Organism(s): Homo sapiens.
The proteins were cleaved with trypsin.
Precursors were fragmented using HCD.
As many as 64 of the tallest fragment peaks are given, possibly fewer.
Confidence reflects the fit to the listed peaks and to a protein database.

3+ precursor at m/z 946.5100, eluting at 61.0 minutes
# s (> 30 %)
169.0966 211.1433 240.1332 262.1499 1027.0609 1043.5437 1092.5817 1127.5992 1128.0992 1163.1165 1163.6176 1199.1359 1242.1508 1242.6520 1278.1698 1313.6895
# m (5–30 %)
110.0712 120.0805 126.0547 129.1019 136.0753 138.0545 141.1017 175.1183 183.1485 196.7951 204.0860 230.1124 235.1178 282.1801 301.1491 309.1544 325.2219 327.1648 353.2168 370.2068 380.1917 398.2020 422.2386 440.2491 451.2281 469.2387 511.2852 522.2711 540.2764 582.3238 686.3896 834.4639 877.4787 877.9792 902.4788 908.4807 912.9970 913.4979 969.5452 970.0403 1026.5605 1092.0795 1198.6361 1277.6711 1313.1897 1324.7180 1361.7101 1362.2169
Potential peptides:
1. IPAASAAAM(+15.99)NLASARTPAIPTAVNLADSR, probable, 90%
Modifications: oxidation on M9 | Calculated monoisotopic mass: 2836.4865 Da | Mass error: +7.6 ppm | Matched intensity: 20% | Bonds covered: 10 of 28 | Precursor neutral mass: 2836.508 Da
Fragment ions:
y1 175.1183
a2 183.1485
b2 211.1433
y2 262.1499
b3 282.1801
a4 325.2219
b4 353.2168
b5-H2O 422.2386
b5 440.2491
b6 511.2852
y10++ 522.2711
b7 582.3238
y10 1043.5437
y13 1324.7180